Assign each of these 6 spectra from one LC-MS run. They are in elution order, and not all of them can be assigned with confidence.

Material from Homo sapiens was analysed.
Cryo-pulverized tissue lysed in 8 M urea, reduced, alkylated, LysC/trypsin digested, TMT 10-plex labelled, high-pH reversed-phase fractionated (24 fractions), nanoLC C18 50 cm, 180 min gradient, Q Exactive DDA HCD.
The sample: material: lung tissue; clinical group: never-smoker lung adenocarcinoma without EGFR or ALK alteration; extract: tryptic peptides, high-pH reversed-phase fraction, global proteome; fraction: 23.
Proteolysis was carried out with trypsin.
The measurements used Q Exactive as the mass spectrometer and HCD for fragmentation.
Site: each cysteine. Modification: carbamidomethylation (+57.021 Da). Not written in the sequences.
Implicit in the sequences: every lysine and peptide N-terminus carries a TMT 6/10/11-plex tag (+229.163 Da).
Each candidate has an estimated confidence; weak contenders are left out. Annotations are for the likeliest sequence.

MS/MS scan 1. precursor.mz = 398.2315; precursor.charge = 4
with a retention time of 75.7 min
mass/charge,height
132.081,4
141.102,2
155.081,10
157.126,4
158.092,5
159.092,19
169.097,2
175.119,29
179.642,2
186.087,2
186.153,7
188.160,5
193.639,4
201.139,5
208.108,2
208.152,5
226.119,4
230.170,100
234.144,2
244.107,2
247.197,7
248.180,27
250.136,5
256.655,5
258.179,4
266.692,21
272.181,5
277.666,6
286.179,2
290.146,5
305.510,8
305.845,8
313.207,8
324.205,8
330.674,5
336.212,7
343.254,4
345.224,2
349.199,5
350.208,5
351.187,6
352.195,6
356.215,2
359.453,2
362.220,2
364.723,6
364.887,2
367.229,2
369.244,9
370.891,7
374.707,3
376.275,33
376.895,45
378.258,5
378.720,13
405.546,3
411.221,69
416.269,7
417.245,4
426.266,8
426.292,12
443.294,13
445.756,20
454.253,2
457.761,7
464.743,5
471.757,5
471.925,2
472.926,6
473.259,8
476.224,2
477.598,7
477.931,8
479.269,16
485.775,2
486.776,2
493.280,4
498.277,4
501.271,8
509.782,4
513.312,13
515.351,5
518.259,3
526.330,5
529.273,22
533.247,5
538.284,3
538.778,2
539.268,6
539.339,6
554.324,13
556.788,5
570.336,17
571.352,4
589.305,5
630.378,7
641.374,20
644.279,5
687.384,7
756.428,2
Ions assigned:
376.275	y(1)
266.692	y(2)^2
324.205	y(3)^2
417.245	y(4)^2
445.756	y(5)^2
509.782	y(6)^2
193.639	b(1)^2
443.294	b(2)
571.352	b(3)
286.179	b(3)^2
350.208	b(4)^2
756.428	b(5)
378.720	b(5)^2
471.757	b(6)^2
529.273	b(7)^2
515.351	y(2)-NH3
258.179	y(2)-NH3^2
630.378	y(3)-NH3
501.271	y(6)-NH3^2
426.266	b(2)-NH3
554.324	b(3)-NH3
277.666	b(3)-NH3^2
159.092	W immonium
230.170	cleaved tag
Rank 1: RGQQGWDRK selected as M+1 (confidence 99%)
Chemical formula: C63[13C]8H115N21[15N]2O18; Monoisotopic mass: 1587.9000 Da; Protein match: Citron Rho-interacting kinase (CIT, O14578)

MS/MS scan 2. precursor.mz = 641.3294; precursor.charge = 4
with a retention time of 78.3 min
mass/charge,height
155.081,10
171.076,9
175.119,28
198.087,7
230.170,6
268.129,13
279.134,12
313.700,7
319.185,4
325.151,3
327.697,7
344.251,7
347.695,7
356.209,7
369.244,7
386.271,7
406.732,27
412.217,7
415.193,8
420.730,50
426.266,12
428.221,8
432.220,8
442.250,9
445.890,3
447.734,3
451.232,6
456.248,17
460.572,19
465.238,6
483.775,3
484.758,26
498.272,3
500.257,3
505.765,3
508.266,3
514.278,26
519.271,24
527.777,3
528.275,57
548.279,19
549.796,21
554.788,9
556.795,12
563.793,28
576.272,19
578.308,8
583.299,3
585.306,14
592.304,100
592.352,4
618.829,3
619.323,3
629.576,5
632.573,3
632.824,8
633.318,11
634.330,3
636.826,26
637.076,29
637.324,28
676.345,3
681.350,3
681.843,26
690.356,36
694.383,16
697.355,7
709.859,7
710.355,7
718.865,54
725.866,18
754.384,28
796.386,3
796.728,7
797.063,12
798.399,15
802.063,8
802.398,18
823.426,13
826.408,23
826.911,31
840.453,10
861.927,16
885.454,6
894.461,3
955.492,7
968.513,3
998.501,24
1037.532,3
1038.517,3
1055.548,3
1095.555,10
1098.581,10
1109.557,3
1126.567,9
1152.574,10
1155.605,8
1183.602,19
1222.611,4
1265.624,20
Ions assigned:
175.119	y(1)
432.220	y(4)
576.272	y(6)
508.266	y(10)^2
556.795	y(11)^2
585.306	y(12)^2
428.221	y(13)^3
690.356	y(14)^2
460.572	y(14)^3
718.865	y(15)^2
754.384	y(16)^2
826.408	y(18)^2
861.927	y(19)^2
386.271	b(1)
327.697	b(4)^2
356.209	b(5)^2
840.453	b(6)
420.730	b(6)^2
456.248	b(7)^2
968.513	b(8)
484.758	b(8)^2
1055.548	b(9)
528.275	b(9)^2
563.793	b(10)^2
1183.602	b(11)
592.304	b(11)^2
697.355	b(13)^2
725.866	b(14)^2
796.728	b(24)^3
415.193	y(4)-NH3
885.454	y(9)-NH3
998.501	y(10)-NH3
1095.555	y(11)-NH3
548.279	y(11)-NH3^2
1152.574	y(12)-NH3
1265.624	y(13)-NH3
632.824	y(13)-H2O^2
633.318	y(13)-NH3^2
681.350	y(14)-H2O^2
681.843	y(14)-NH3^2
709.859	y(15)-H2O^2
710.355	y(15)-NH3^2
426.266	b(2)-NH3
319.185	b(4)-NH3^2
694.383	b(5)-NH3
347.695	b(5)-NH3^2
823.426	b(6)-NH3
412.217	b(6)-NH3^2
894.461	b(7)-NH3
447.734	b(7)-NH3^2
1037.532	b(9)-H2O
1038.517	b(9)-NH3
519.271	b(9)-H2O^2
1109.557	b(10)-NH3
554.788	b(10)-H2O^2
583.299	b(11)-H2O^2
1155.605	a(11)
636.826	parent-H2O^4
637.076	parent-NH3^4
155.081	int. GP
171.076	int. P[Oxidation]G
268.129	int. GPP[Oxidation]
325.151	int. GPP[Oxidation]G
230.170	cleaved tag
637.324	parent-NH3^4 M+1
797.063	b(24)^3 M+1
826.911	y(18)^2 M+1
Rank 1: RGPNGEAGSAGPP[Oxidation]GPP[Oxidation]GLRGSP[Oxidation]GSR (confidence 75%)

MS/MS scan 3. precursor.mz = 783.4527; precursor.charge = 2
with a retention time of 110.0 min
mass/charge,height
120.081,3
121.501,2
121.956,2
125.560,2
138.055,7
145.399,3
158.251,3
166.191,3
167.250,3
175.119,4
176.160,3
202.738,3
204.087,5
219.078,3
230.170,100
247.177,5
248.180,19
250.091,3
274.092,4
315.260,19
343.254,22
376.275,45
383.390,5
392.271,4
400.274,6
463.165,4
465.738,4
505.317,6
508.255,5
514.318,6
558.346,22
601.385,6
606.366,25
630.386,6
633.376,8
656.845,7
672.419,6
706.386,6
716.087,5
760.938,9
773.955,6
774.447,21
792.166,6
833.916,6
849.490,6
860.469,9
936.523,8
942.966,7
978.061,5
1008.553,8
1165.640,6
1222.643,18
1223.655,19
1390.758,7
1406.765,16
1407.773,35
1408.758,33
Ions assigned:
376.275	y(1)
505.317	y(2)
606.366	y(3)
849.490	y(6)
936.523	y(7)
1165.640	y(10)
1222.643	y(11)
343.254	b(1)
400.274	b(2)
558.346	b(4)
860.469	b(8)
315.260	a(1)
773.955	parent-H2O^2
774.447	parent-NH3^2
230.170	cleaved tag
1223.655	y(11) M+1
Rank 1: LGGTASGSVTEK selected as M+1 (confidence 99%)
Chemical formula: C61[13C]8H119N15[15N]2O23; Monoisotopic mass: 1563.8874 Da; Protein match: FHF complex subunit HOOK-interacting protein 2B (FHIP2B, Q86V87)

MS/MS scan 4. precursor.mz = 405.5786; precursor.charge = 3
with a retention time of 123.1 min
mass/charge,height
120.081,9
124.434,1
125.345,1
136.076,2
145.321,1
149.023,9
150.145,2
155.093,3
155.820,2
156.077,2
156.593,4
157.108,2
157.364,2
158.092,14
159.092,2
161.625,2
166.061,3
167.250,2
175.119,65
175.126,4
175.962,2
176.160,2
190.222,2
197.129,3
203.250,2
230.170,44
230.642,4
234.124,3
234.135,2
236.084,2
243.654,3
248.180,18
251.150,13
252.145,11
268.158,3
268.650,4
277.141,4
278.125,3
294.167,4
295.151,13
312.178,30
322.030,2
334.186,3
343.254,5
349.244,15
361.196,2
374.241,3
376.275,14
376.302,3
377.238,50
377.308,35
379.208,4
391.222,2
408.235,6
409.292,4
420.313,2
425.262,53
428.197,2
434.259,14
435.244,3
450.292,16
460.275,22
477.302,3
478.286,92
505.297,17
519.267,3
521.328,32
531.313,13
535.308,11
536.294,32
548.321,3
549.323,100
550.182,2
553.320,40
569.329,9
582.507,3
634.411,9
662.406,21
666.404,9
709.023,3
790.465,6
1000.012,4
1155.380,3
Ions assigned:
175.119	y(1)
312.178	y(2)
156.593	y(2)^2
425.262	y(3)
553.320	y(4)
666.404	y(5)
377.238	b(1)
478.286	b(2)
549.323	b(3)
662.406	b(4)
790.465	b(5)
157.108	y(1)-H2O
158.092	y(1)-NH3
294.167	y(2)-H2O
295.151	y(2)-NH3
408.235	y(3)-NH3
535.308	y(4)-H2O
536.294	y(4)-NH3
268.650	y(4)-NH3^2
460.275	b(2)-H2O
531.313	b(3)-H2O
349.244	a(1)
450.292	a(2)
521.328	a(3)
634.411	a(4)
251.150	int. LH
379.208	int. QLH
120.081	F immonium
230.170	cleaved tag
Rank 1: FTALQLHR (confidence 99%)
Chemical formula: C53[13C]4H92N15[15N]O13; Monoisotopic mass: 1213.7134 Da; Mass error: +0.4 ppm; Protein match: Dolichyl-diphosphooligosaccharide--protein glycosyltransferase subunit MAGT1 (MAGT1, Q9H0U3)

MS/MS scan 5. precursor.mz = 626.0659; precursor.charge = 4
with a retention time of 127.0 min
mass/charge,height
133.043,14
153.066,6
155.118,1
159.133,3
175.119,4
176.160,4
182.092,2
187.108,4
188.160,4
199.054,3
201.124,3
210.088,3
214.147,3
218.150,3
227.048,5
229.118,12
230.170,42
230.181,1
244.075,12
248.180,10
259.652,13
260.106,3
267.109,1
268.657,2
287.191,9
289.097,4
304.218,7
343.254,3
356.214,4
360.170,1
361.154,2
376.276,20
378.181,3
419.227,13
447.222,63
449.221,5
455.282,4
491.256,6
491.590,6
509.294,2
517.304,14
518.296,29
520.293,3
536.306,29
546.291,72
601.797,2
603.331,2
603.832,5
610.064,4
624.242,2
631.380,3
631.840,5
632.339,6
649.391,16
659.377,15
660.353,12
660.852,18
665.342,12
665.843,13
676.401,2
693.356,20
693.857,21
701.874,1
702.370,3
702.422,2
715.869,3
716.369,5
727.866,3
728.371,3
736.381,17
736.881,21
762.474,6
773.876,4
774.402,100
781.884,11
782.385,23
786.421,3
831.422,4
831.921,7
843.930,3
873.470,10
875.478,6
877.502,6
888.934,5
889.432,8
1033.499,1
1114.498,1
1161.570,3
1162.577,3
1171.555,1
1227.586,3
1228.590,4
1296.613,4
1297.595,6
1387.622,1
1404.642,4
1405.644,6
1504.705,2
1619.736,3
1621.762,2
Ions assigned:
376.276	y(1)
536.306	y(2)
268.657	y(2)^2
649.391	y(3)
762.474	y(4)
877.502	y(5)
517.304	y(6)^2
603.331	y(8)^2
631.840	y(9)^2
660.353	y(10)^2
287.191	b(1)
447.222	b(2)
546.291	b(3)
659.377	b(4)
774.402	b(5)
873.470	b(6)
1033.499	b(7)
631.380	y(3)-H2O
419.227	a(2)
518.296	a(3)
201.124	int. LD-CO
229.118	int. LD
260.106	int. CV
133.043	C(cam) immonium
230.170	cleaved tag
603.832	y(8)^2 M+1
632.339	y(9)^2 M+1
660.852	y(10)^2 M+1
Rank 1: GCVLDVCM[Oxidation]GGGDRDILCK selected as M+2 (confidence 90%)
Chemical formula: C96[13C]8H177N27[15N]2O33S4; Monoisotopic mass: 2498.2156 Da; Protein match: IgGFc-binding protein (FCGBP, Q9Y6R7)

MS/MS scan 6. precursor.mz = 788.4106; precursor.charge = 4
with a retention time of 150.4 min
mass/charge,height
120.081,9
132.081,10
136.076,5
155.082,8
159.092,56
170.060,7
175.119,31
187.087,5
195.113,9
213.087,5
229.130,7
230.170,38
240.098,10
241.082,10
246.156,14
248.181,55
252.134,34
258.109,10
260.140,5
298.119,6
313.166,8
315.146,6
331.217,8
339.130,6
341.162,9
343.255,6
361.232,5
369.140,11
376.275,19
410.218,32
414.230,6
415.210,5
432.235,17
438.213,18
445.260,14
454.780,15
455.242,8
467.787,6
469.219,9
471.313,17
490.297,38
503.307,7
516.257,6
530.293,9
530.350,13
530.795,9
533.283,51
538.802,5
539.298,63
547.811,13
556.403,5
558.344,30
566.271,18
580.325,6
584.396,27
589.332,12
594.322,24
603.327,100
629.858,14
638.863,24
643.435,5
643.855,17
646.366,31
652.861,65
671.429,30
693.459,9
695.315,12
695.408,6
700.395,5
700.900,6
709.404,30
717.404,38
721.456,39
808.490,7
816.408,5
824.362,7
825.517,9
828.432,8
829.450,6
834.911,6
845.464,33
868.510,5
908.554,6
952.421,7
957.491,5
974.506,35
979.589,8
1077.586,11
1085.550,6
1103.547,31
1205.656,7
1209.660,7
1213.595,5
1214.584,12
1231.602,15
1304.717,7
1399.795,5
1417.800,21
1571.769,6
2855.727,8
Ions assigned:
175.119	y(1)
246.156	y(2)
432.235	y(3)
533.283	y(4)
646.366	y(5)
717.404	y(6)
845.464	y(7)
974.506	y(8)
1103.547	y(9)
1231.602	y(10)
1571.769	y(13)
834.911	y(14)^2
343.255	b(1)
471.313	b(2)
584.396	b(3)
721.456	b(4)
361.232	b(4)^2
808.490	b(5)
229.130	y(2)-NH3
415.210	y(3)-NH3
516.257	y(4)-NH3
828.432	y(7)-NH3
414.230	y(7)-H2O^2
1213.595	y(10)-H2O
1214.584	y(10)-NH3
1077.586	b(8)-CH4SO
1205.656	b(9)-CH4SO
1304.717	b(10)-CH4SO
1417.800	b(11)-CH4SO
829.450	b(13)-H2O^2
556.403	a(3)
693.459	a(4)
252.134	int. PPG
341.162	int. PGW
438.213	int. PPGW
469.219	int. PGWQ
566.271	int. PPGWQ
695.315	int. PPGWQE
159.092	W immonium
230.170	cleaved tag
Rank 1: LQIHSM[Oxidation]ADQVLPPGWQEEQAITWAR selected as M+1 (confidence 90%)
Chemical formula: C138[13C]4H218N37[15N]O41S; Monoisotopic mass: 3148.5967 Da; Protein match: Diamine oxidase [copper-containing] (AOC1, P19801)